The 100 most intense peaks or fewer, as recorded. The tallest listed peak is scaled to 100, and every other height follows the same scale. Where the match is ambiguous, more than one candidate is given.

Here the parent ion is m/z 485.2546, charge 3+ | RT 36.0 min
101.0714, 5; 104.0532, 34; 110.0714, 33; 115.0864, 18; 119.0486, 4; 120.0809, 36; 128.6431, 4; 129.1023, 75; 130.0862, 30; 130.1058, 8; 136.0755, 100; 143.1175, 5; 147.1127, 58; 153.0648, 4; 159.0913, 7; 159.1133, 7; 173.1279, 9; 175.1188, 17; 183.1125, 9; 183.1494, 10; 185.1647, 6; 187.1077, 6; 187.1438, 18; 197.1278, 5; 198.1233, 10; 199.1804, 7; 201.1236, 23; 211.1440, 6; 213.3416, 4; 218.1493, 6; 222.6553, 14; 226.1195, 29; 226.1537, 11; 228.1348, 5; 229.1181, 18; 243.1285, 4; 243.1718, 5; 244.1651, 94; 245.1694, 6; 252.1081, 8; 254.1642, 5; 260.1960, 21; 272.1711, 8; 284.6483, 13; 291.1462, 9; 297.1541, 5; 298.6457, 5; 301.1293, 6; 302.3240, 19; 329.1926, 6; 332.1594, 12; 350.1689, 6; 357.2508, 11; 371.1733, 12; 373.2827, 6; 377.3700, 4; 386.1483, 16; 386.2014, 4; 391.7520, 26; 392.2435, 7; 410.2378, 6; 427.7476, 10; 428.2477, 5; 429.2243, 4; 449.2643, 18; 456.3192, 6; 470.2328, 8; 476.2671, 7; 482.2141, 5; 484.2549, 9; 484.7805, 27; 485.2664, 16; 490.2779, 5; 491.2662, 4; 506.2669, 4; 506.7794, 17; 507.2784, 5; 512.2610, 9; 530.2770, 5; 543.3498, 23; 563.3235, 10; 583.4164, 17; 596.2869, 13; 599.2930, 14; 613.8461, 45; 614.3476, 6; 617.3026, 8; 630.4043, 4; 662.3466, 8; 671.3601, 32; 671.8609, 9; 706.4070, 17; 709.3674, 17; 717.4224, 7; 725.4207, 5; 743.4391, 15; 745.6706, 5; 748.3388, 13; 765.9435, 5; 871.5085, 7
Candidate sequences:
* KWNTSMYSVIPK (confidence 99%)
Modified residues: none
Molecular formula: C67H104N16O18S
Theoretical neutral mass: 1452.7435 Da
Mass error: -1.1 ppm
Explained intensity: 39%
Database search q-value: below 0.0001
Neutral mass: 1452.742 Da
Fragment assignments: 104.0532 -> imm(M), 129.1023 -> y1-H2O, 130.0862 -> y1-NH3, 130.1058 -> y1-H2O M+1, 136.0755 -> imm(Y), 147.1127 -> y1, 159.0913 -> imm(W), 226.1537 -> y2-H2O, 244.1651 -> y2, 245.1694 -> y2 M+1, 332.1594 -> int(YSV-H2O), 350.1689 -> int(YSV), 357.2508 -> y3, 429.2243 -> b3, 456.3192 -> y4, 512.2610 -> b4-H2O, 530.2770 -> b4, 543.3498 -> y5, 599.2930 -> b5-H2O, 617.3026 -> b5, 706.4070 -> y6, 748.3388 -> b6

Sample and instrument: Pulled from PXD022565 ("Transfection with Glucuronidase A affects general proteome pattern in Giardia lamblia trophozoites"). Species of origin: Giardia duodenalis assemblage B. Conditions of this sample: strain: WBC6; material: trophozoites; genotype: wild type (untransfected); medium: modified TYI-S-33. Proteolytic enzyme: trypsin. Note that the data were acquired on Q Exactive HF with HCD fragmentation.